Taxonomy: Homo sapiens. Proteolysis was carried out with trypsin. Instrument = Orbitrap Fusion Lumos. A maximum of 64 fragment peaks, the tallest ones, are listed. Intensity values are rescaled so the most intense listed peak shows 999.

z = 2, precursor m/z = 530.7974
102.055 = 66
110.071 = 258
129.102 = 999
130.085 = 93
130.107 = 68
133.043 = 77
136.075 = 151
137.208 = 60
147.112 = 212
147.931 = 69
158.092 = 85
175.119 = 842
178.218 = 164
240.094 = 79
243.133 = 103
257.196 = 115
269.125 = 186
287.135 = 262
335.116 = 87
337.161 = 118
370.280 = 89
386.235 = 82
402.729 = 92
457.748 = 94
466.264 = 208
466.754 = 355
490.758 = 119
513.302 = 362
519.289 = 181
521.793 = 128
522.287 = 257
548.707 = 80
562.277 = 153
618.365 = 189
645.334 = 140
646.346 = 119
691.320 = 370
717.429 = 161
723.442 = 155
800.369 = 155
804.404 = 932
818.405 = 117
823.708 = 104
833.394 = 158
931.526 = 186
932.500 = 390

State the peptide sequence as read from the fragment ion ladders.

Precursor m/z 530.7974, charge 2+, neutral mass 1059.580 Da.

y ions in order from the C-terminus, measured from water plus a proton (19.018):
y1 175.119: +156.101 = R
y(n) 562.277: +387.158 = an open gap
y(n) 691.320: +129.043 = E
y(n) 804.404: +113.084 = L/I
y(n) 932.500: +128.096 = K
Final y -> MH+: 128.09 = K

b series read N-terminus first; origin at a proton (1.007):
b2 257.196: +256.189 = perhaps K + K
b3 370.280: +113.084 = L/I

Result: KKLE[gap 387.158]R, incomplete where a mass is shown. Leu and Ile weigh the same, so both are written L.

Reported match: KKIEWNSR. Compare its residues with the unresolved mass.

- WNS: calculated 387.154, observed 387.158
Peptide mass: 1059.583 Da (calculated).

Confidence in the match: 0.99
Assignments:
804.404	y6
175.119	y1
932.500	y7
691.320	y5
466.754	y7++
522.287	prec-NH3++
562.277	y4
521.793	prec-H2O++
337.161	y5-H2O++
257.196	b2
457.748	y7-H2O++
370.280	b3
158.092	y1-NH3
102.055	imm(E)